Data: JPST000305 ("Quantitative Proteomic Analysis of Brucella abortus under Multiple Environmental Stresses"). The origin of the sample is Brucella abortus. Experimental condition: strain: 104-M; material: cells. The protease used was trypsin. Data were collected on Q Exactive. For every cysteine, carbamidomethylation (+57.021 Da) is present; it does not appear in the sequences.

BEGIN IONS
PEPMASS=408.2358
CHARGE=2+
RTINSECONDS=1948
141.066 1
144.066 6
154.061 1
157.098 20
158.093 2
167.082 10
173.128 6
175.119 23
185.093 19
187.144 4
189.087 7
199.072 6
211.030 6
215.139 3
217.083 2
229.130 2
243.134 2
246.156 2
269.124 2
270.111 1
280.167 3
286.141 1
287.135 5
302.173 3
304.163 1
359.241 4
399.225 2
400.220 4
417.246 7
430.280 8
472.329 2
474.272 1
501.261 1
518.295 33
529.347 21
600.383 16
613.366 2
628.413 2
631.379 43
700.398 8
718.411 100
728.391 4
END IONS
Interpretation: PSLTLER [firm, 99%]
Formula: C35H62N10O12; Calculated monoisotopic mass: 814.4549 Da; Mass error: +2.7 ppm; Matched intensity: 74%; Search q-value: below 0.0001; Source protein: GlcG protein (BruAb1_1757, Q57BA9)
Peak identities:
157.098  a2
158.093  y1-NH3
167.082  b2-H2O
175.119  y1
185.093  b2
187.144  internal-LT-CO
215.139  internal-LT
243.134  internal-LE
280.167  b3-H2O
287.135  y2-NH3
302.173  internal-SLT
304.163  y2
399.225  b4
400.220  y3-NH3
417.246  y3
518.295  y4
613.366  y5-H2O
631.379  y5
700.398  y6-H2O
718.411  y6
Probable second peptide in the scan: ADVVALAR, 2+, precursor 407.74. Ions: y2 246.156, b3 286.141, y3 359.241, y4 430.280, y5 529.347, y6 628.413